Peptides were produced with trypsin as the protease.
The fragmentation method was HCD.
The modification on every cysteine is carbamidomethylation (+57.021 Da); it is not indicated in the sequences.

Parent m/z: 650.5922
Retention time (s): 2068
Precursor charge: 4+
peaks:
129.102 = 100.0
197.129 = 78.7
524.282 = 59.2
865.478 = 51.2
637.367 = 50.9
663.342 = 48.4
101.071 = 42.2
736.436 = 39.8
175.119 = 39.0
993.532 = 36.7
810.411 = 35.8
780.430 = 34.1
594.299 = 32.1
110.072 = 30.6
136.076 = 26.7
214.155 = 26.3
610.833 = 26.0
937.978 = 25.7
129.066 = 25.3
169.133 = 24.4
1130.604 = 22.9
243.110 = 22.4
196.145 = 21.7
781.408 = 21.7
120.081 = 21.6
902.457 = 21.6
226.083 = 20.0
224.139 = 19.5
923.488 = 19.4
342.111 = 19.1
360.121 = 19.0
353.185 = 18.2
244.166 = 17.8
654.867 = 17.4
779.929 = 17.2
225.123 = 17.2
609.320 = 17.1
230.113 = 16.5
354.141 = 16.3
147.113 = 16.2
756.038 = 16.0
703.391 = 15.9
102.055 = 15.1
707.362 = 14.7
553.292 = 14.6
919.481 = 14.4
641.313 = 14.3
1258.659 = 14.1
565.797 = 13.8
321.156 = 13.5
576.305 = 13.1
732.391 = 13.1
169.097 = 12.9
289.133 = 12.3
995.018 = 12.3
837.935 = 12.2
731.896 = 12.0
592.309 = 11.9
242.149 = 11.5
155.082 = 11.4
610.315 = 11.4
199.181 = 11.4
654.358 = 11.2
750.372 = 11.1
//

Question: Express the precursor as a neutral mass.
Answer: 2598.340 Da; that is (m/z − 1.00728) times 4.

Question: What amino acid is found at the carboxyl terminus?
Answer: It is arginine (R).

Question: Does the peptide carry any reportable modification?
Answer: None.

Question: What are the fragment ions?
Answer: y1 +R at 175.119; y4 +SVY at 524.282; y5 +I at 637.367; y6 +V at 736.436; y7 +E at 865.478; y8 +Q at 993.532; y9 +H at 1130.604; y9^2 at 565.797; y10 +Q at 1258.659; y13^2 +CKK at 837.935; y14^2 +E at 902.457; y15^2 +A at 937.978; y16^3 +L at 663.342; b2 +QL at 242.149; y2-17 at 321.156; b2-18 at 224.139; b2-17 at 225.123; b3-17 at 353.185; b5-18 at 594.299; a1 at 101.071; a2 at 214.155; int(QN) at 243.110; int(CK) at 289.133; Imm-E at 102.055; Imm-H at 110.072; Imm-Y at 136.076

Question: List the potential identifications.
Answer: QLQNQLAECKKQHQEVISVYR [0.99]

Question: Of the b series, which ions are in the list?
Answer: b2.